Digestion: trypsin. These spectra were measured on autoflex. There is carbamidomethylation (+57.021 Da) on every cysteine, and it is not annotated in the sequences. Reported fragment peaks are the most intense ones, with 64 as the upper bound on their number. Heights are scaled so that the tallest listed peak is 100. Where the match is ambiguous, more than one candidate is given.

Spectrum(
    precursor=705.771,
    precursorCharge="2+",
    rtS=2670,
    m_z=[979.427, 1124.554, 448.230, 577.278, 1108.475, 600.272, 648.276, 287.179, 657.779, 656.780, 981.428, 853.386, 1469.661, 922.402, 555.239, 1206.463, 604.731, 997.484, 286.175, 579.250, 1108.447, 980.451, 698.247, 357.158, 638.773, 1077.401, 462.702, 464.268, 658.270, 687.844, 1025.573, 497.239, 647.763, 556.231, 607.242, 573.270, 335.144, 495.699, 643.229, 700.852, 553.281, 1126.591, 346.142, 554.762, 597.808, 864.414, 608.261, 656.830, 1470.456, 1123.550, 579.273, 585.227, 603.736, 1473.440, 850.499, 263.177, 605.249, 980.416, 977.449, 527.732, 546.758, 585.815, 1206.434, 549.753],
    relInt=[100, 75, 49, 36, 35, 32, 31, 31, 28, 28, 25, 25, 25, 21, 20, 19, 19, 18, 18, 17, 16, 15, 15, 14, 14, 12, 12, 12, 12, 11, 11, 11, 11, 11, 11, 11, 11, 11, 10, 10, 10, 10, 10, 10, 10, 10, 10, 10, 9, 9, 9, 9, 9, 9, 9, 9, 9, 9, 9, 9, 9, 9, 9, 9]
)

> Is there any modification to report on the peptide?
Yes. To be listed: phosphorylation on S5.

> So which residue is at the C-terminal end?
Arginine (R).

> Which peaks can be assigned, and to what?
y2 at 335.144, y3 at 448.230, y4 at 577.278, y9²⁺ at 603.736, b6-H3PO4 at 607.242, precursor-H3PO4²⁺ at 656.780, y6 at 853.386, y7-H3PO4 at 922.402, y8-H3PO4 at 979.427, y8 at 1077.401, y9-H3PO4 at 1108.475, y9 at 1206.463

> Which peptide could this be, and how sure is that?
GFEGS(ph)FEELCR
Estimated confidence: 0.99